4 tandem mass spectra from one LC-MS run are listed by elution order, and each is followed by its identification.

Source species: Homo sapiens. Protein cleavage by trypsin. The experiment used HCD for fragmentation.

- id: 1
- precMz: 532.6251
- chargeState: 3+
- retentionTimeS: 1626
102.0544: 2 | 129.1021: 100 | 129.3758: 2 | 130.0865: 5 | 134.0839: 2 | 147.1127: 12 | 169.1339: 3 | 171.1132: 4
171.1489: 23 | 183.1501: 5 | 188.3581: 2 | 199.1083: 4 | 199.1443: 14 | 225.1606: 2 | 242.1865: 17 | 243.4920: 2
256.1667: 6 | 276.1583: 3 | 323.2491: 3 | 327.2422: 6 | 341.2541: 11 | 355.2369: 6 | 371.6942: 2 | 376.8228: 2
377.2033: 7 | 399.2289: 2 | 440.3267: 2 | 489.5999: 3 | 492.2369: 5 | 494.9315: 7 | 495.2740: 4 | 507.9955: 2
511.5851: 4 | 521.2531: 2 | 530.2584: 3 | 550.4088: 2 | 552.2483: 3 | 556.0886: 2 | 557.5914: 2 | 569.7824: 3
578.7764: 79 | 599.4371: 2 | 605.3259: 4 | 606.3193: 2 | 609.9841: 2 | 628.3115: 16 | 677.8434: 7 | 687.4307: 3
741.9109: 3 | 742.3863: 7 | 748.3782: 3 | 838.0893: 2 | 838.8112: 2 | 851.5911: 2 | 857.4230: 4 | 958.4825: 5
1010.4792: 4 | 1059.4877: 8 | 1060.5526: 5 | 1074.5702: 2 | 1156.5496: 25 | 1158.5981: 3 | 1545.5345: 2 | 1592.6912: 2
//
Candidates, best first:
1. LKVVPTTDHIDTEK	very high
Molecular formula: C70H118N18O24
Backbone bonds with an ion: 11 of 13
Protein: TIP41-like protein (TIPRL, O75663)
Species: Homo sapiens
Measured neutral mass: 1594.853 Da
Order taken from the database: T6-D8
Ions assigned:
129.10,y1-H2O
578.78,y10^2
1156.55,y10
171.15,int(VV-CO)
242.19,b2
628.31,y11^2
199.14,int(VV)
147.11,y1
341.25,b3
1059.49,y9
742.39,y6
377.20,y3
677.84,y12^2
494.93,y13^3
327.24,int(KVV)
130.09,y1-NH3
492.24,y4
199.11,int(PT)
171.11,int(PT-CO)
605.33,y5
530.26,y9^2
323.25,b3-H2O
276.16,y2
569.78,y10-H2O^2
371.69,y6^2
102.05,E immonium
225.16,b2-NH3
521.25,y9-H2O^2
440.33,b4

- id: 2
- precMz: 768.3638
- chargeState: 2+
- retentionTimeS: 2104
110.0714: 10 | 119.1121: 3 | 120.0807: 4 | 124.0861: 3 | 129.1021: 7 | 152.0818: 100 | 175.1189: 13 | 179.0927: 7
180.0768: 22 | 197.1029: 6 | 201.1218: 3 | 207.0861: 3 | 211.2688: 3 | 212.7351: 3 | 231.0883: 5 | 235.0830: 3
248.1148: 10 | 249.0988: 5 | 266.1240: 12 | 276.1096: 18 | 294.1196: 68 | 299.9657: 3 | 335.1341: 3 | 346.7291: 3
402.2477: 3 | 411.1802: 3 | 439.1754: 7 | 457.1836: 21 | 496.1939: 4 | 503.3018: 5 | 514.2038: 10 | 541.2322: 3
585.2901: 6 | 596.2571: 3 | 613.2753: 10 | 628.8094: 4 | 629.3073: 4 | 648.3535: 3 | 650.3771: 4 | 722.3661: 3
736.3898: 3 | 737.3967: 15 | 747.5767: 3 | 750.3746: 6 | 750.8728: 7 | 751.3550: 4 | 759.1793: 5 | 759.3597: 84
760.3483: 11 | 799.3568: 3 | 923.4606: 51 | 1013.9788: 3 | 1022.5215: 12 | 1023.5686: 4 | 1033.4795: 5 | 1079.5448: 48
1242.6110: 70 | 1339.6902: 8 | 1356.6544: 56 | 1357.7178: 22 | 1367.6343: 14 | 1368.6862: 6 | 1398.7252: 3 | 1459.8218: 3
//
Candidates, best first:
1. [+42.0106]-HNYGVGESFTVQR	very high
Molecular formula: C67H98N20O22
Backbone bonds with an ion: 8 of 12
Measured neutral mass: 1534.713 Da
Order taken from the database: G6-E7, S8-T10, V11-Q12
Ions assigned:
152.08,a1
759.36,p-H2O^2
1242.61,y11
294.12,b2
1356.65,y12
923.46,y8
1079.54,y10
180.08,b1
457.18,b3
276.11,b2-H2O
737.40,y6
175.12,y1
266.12,a2
1022.52,y9
110.07,H immonium
514.20,b4
613.28,b5
439.18,b3-H2O
120.08,F immonium
496.19,b4-H2O
201.12,int(TV)
402.25,y3
335.13,int(NYG)

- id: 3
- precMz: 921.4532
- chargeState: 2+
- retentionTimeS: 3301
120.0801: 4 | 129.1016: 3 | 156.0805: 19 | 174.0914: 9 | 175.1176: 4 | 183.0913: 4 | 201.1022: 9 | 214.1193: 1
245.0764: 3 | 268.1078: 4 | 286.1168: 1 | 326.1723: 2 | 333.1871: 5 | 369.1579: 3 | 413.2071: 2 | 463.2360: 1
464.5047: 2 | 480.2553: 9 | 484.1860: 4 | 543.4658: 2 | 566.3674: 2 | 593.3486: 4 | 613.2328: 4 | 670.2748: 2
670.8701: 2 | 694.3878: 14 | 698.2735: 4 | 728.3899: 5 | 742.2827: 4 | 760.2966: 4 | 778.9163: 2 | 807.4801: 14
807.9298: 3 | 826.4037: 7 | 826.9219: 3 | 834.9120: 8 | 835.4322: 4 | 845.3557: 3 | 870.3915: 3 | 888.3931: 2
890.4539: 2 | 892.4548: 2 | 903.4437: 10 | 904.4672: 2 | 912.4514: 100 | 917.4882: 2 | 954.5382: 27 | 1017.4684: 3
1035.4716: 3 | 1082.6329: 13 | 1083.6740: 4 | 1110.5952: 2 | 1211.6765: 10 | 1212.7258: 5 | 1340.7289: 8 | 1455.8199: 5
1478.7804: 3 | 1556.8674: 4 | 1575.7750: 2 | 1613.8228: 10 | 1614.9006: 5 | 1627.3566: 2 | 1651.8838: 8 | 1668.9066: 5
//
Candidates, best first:
1. [+42.0106]-WGTDEEKFITIFGTR	very high
Molecular formula: C85H124N20O26
Backbone bonds with an ion: 13 of 14
Protein: Annexin A5 (ANXA5, P08758)
Species: Homo sapiens
Measured neutral mass: 1840.892 Da
Order taken from the database: G13-T14
Ions assigned:
912.45,p-H2O^2
954.54,y8
807.48,y7
694.39,y6
1082.63,y9
1211.68,y10
1613.82,y14
201.10,a1
480.26,y4
1340.73,y11
333.19,y3
728.39,y12^2
268.11,b2-H2O
175.12,y1
613.23,b5-H2O
484.19,b4-H2O
593.35,y5
120.08,F immonium
369.16,b3-H2O
245.08,int(DE)
778.92,y13^2
670.87,y11^2
286.12,b2
463.24,y4-NH3

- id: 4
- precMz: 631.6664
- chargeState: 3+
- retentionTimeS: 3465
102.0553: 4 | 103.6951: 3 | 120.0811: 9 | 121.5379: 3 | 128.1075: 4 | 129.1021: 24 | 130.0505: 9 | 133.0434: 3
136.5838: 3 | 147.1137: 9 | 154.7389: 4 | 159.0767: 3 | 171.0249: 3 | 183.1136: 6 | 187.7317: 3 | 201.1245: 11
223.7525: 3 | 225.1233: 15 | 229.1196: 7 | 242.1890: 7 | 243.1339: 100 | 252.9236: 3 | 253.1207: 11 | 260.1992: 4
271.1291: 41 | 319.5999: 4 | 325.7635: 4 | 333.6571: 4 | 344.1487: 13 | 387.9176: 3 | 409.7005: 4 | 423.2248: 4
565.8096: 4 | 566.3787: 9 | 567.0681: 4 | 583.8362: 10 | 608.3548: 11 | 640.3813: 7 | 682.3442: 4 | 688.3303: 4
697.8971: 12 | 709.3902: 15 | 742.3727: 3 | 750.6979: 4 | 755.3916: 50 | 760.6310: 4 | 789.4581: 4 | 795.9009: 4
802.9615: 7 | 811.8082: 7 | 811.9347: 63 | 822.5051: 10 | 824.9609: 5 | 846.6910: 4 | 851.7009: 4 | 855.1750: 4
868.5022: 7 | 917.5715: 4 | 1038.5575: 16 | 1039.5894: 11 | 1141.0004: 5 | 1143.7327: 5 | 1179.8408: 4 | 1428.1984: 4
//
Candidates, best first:
1. [+42.0106]-DLLDDLKSELTGKFEK	high
Molecular formula: C84H137N19O30
Backbone bonds with an ion: 6 of 15
Protein: Annexin A5 (ANXA5, P08758)
Species: Homo sapiens
Measured neutral mass: 1891.977 Da
Order taken from the database: D1-L2, D4-K7, S8-L10, T11-K13, F14-E15
Ions assigned:
243.13,a2
811.93,y14^2
755.39,y13^2
271.13,b2
129.10,y1-H2O
1038.56,y9
709.39,y6
344.15,int(LDD)
253.12,b2-H2O
201.12,int(LD-CO)
120.08,F immonium
130.05,a1
147.11,y1
229.12,int(LD)
242.19,int(LK)
423.22,y3
102.06,E immonium
159.08,int(TG)